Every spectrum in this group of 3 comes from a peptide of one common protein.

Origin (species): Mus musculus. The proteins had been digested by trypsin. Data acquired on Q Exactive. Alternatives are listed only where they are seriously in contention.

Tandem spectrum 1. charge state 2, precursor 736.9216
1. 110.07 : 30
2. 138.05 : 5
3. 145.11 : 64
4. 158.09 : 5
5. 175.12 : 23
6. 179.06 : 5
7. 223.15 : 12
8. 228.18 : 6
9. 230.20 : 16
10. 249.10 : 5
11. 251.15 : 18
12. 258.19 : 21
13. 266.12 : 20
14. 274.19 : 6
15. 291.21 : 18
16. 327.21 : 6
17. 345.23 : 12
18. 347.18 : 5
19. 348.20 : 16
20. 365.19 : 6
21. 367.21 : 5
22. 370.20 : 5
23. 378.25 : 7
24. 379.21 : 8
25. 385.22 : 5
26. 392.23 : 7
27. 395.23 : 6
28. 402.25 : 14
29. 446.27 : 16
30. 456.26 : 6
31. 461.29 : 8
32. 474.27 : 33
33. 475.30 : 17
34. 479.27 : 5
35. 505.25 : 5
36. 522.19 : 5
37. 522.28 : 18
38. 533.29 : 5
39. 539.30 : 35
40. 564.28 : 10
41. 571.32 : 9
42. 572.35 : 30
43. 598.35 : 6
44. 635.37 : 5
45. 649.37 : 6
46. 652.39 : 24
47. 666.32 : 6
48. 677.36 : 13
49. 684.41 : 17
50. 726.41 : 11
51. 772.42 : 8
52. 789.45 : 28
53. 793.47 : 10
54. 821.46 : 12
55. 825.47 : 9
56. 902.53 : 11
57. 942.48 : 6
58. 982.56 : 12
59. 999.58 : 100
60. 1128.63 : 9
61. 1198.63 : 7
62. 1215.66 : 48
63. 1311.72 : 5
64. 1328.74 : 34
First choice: [iTRAQ4plex]-ISEPLHIHQVR
Confidence: strong
Annotated peaks:
m/z 999.58: y8
m/z 145.11: tag ion
m/z 1215.66: y10
m/z 539.30: y4
m/z 474.27: b3
m/z 110.07: imm H
m/z 789.45: y6
m/z 652.39: y5
m/z 175.12: y1
m/z 258.19: b1
m/z 266.12: internal HQ
m/z 522.28: y4-NH3
m/z 251.15: internal LH
m/z 684.41: b5
m/z 446.27: a3
m/z 230.20: a1
m/z 348.20: internal PLH
m/z 402.25: y3
m/z 982.56: y8-NH3
m/z 821.46: b6
m/z 223.15: internal LH-CO
m/z 345.23: b2
m/z 902.53: y7
m/z 726.41: internal PLHIHQ
m/z 793.47: a6
m/z 571.32: b4
m/z 1128.63: y9
m/z 461.29: internal PLHI
m/z 772.42: y6-NH3
m/z 379.21: internal IHQ
m/z 1198.63: y10-NH3
m/z 274.19: y2
m/z 365.19: internal HQV
m/z 598.35: internal PLHIH
m/z 327.21: b2-H2O
m/z 395.23: y6²⁺
m/z 456.26: b3-H2O
m/z 158.09: y1-NH3
m/z 385.22: y3-NH3
m/z 635.37: y5-NH3

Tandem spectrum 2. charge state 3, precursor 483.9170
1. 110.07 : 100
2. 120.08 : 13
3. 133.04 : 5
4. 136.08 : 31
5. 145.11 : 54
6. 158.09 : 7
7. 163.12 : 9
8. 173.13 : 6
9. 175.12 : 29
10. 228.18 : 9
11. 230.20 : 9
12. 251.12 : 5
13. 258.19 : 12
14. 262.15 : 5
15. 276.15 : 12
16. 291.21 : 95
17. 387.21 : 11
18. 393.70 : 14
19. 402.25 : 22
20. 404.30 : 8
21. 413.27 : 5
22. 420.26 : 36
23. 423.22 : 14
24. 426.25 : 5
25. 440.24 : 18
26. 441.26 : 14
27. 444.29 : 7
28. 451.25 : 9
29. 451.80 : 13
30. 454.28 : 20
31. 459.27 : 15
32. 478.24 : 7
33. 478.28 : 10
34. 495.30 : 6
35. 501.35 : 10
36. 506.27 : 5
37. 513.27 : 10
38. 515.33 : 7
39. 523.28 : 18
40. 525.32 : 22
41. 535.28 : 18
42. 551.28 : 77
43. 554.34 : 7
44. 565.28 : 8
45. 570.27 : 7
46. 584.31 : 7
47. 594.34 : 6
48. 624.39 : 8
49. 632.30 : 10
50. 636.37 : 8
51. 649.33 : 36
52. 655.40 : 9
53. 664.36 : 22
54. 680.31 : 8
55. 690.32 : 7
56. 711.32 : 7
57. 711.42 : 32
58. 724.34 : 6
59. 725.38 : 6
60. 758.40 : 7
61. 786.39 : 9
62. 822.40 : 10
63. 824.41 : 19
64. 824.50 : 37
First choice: [iTRAQ4plex]-MFQLHNDEK[iTRAQ4plex]
Confidence: very strong
Annotated peaks:
m/z 110.07: imm H
m/z 291.21: y1
m/z 551.28: b3
m/z 145.11: tag ion
m/z 649.33: y4
m/z 420.26: y2
m/z 664.36: b4
m/z 402.25: y2-H2O
m/z 523.28: a3
m/z 535.28: y3
m/z 423.22: b2
m/z 393.70: y5²⁺
m/z 120.08: imm F
m/z 276.15: b1
m/z 632.30: y4-NH3
m/z 786.39: y5
m/z 636.37: a4
m/z 478.24: p-NH3³⁺
m/z 725.38: p²⁺

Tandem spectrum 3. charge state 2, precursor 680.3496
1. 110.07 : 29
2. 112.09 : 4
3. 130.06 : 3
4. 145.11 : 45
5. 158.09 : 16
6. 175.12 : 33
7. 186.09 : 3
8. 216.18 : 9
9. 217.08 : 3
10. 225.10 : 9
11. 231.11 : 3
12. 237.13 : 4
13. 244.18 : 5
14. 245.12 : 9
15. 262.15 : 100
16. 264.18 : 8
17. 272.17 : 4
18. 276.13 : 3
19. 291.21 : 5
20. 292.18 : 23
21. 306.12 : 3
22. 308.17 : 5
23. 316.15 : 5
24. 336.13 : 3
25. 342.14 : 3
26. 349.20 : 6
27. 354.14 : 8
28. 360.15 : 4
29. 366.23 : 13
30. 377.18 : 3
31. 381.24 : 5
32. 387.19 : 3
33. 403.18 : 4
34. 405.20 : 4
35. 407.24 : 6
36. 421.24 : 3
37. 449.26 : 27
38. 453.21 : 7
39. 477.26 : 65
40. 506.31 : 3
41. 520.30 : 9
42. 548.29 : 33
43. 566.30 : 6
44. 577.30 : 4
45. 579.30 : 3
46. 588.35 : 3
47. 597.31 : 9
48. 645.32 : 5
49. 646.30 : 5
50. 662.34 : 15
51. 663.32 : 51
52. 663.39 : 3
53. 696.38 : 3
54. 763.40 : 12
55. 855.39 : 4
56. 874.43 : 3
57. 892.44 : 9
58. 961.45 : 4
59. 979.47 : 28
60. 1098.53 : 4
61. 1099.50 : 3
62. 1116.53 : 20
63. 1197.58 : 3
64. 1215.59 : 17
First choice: [iTRAQ4plex]-VHSEVSSLDSR
Confidence: very strong
Annotated peaks:
m/z 262.15: y2
m/z 145.11: tag ion
m/z 175.12: y1
m/z 110.07: imm H
m/z 979.47: y9
m/z 1116.53: y10
m/z 158.09: y1-NH3
m/z 763.40: y7
m/z 245.12: y2-NH3
m/z 225.10: internal HS
m/z 597.31: b4
m/z 216.18: a1
m/z 892.44: y8
m/z 354.14: internal HSE
m/z 453.21: internal HSEV
m/z 244.18: b1
m/z 316.15: internal SEV
m/z 381.24: b2
m/z 961.45: y9-H2O
m/z 360.15: y3-NH3
m/z 403.18: internal SEVS
m/z 112.09: imm R-NH3
m/z 577.30: y5
m/z 217.08: internal SE
m/z 696.38: b5
m/z 336.13: internal HSE-H2O
m/z 579.30: b4-H2O
m/z 1099.50: y10-NH3
m/z 874.43: y8-H2O
m/z 377.18: y3

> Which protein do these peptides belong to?
Acyl-coenzyme A thioesterase 9, mitochondrial (Acot9, Q9R0X4).

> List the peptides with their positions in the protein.
ISEPLHIHQVR (30-40), MFQLHNDEK (184-192), VHSEVSSLDSR (373-383).

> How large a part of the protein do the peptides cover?
Of the 439 residues in the protein, the peptides cover 31, or 7%.